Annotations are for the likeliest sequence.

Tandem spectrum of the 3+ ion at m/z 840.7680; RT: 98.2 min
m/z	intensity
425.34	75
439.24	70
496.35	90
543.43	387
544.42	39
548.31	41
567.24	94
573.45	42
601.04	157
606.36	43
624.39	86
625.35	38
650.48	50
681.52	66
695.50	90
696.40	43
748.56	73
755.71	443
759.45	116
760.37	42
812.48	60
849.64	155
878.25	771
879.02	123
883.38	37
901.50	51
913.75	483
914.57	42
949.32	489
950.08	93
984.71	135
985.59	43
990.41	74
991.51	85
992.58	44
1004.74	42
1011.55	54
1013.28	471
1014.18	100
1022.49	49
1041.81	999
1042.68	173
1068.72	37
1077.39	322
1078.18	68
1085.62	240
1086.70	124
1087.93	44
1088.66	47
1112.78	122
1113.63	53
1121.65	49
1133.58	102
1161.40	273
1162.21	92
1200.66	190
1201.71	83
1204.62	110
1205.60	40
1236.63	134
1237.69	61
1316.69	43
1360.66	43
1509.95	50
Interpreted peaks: 1041.81 [y22^2] | 878.25 [y17^2] | 949.32 [y19^2] | 913.75 [y18^2] | 1013.28 [y21^2] | 755.71 [y14^2] | 543.43 [y10^2] | 1077.39 [y23^2] | 1161.40 [y25^2] | 1085.62 [y10] | 1200.66 [y11] | 601.04 [y11^2] | 849.64 [y16^2] | 984.71 [y20^2] | 1086.70 [y10 iso1] | 1112.78 [y24^2] | 759.45 [y7] | 496.35 [b7] | 695.50 [b10] | 624.39 [b9] | 1201.71 [y11 iso1] | 439.24 [b6] | 1011.55 [b14] | 1509.95 [y14] | 650.48 [y12^2] | 606.36 [b9-18] | 696.40 [b10 iso1] | 573.45 [y5] | 760.37 [y7 iso1] | 625.35 [b9 iso1]
Hits:
  GAAPAAGGAAAGGMPLVDPNDSVAK(cam)AVK: 0.60
  GAAPAAGGAAAGGMPLVDPNDSVAKAVK(cam): 0.05
Neutral mass: 2519.282 Da

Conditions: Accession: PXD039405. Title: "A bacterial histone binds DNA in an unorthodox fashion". Experimental condition: organism: Bdellovibrio bacteriovorus; material: cells; extract: sucrose gradient top fraction (soluble cytosolic proteins); method: LTQ Orbitrap Velos, CID, 120 min stepped gradient. Peptides were generated by digestion with trypsin. Precursor fragmentation: CID. Fragment masses are of low resolution, good to about 0.5 m/z.